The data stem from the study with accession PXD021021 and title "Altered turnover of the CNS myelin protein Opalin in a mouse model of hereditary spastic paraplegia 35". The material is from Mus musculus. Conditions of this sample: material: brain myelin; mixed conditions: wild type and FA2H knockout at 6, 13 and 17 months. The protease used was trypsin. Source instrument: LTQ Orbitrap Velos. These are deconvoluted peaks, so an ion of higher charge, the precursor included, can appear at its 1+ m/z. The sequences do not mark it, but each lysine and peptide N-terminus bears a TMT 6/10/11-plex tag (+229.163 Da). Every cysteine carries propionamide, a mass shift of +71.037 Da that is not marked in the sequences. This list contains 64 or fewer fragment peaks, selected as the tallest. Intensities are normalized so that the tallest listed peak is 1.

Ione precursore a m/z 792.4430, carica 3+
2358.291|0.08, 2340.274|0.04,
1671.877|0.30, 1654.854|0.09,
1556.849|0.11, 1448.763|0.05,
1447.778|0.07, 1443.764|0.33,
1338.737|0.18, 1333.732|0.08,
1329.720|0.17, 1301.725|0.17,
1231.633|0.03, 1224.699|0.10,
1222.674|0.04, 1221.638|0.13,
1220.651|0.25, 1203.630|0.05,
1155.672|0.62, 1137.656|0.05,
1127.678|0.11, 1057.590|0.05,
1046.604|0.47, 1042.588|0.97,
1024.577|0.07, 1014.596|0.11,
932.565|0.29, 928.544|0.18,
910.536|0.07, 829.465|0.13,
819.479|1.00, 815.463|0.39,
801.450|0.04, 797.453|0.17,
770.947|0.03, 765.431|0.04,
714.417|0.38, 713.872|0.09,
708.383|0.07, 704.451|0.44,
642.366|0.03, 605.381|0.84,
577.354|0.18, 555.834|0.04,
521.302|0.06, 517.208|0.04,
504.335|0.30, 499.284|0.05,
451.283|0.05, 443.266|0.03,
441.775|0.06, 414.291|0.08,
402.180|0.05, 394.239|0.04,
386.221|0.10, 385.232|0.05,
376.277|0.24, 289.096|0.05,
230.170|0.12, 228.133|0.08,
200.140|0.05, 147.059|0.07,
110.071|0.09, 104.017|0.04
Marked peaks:
110.071	immonium H
200.140	LN-CO internal
228.133	LN internal
230.170	cleaved tag
289.096	CN internal
376.277	y1
402.180	YHT internal
414.291	b2
504.335	y2
517.208	CNID internal
577.354	b3
605.381	y3
704.451	y4
713.872	b10-NH3(2+)
714.417	b4
797.453	b5-H2O
815.463	b5
819.479	y5
910.536	b6-H2O
928.544	b6
932.565	y6
1014.596	a7
1024.577	b7-H2O
1042.588	b7
1046.604	y7
1127.678	a8
1137.656	b8-H2O
1155.672	b8
1203.630	y8-NH3
1220.651	y8
1301.725	a9
1329.720	b9
1333.732	y9
1443.764	b10
1447.778	y10
1556.849	b11
1654.854	b12-NH3
1671.877	b12
Call: AIYHTLNLCNIDVTQK, almost certain, 99%
Mods: only the fixed ones | Theoretical neutral mass: 2374.3084 Da | Intensity explained: 85% | Backbone bonds with an ion: 14 of 15 | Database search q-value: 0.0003 | Measured neutral mass: 2374.307 Da